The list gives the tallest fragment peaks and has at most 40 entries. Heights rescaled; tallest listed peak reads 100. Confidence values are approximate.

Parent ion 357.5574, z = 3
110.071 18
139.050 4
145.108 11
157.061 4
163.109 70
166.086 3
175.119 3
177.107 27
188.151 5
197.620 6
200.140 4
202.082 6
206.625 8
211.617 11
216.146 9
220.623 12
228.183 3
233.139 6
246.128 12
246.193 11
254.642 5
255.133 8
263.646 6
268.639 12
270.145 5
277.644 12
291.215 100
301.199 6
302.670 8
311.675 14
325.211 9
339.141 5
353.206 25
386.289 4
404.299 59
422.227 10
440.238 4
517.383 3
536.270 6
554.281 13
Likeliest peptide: [iTRAQ4plex]-AHSNILK[iTRAQ4plex] - near certain
PTMs: an iTRAQ 4-plex tag on the N-terminus and an iTRAQ 4-plex tag on K7
Theoretical neutral mass: 1069.6488 Da
Precursor error: +1.5 ppm
Matched intensity: 66%
Bonds covered: 6 of 6
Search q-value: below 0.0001
From protein: MICOS complex subunit Mic60 (Immt, Q8CAQ8)
Protein positions: 250-256
Neutral mass: 1069.650 Da
Order not shown by the fragments: none
Fragment annotation: y1 291.215, y2 404.299, b2++ 177.107, b2 353.206, immonium H 110.071, b4 554.281, b3++ 220.623, b4-H2O++ 268.639, b4++ 277.644, cleaved tag 145.108, b3-H2O++ 211.617, b3-H2O 422.227, a2 325.211, b1 216.146, b4-H2O 536.270, internal SN 202.082, internal HSN 339.141, a1 188.151, y2-H2O 386.289, b3 440.238, y3 517.383

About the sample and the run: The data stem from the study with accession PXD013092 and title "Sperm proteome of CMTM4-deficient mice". The sample analysed here came from Mus musculus. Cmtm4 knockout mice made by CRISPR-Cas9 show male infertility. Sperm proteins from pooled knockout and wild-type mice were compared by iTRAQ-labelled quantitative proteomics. Conditions of this sample: material: sperm; itraq mix: Cmtm4 knockout and wild type. Digestion was done with trypsin. For these measurements the instrument was Q Exactive.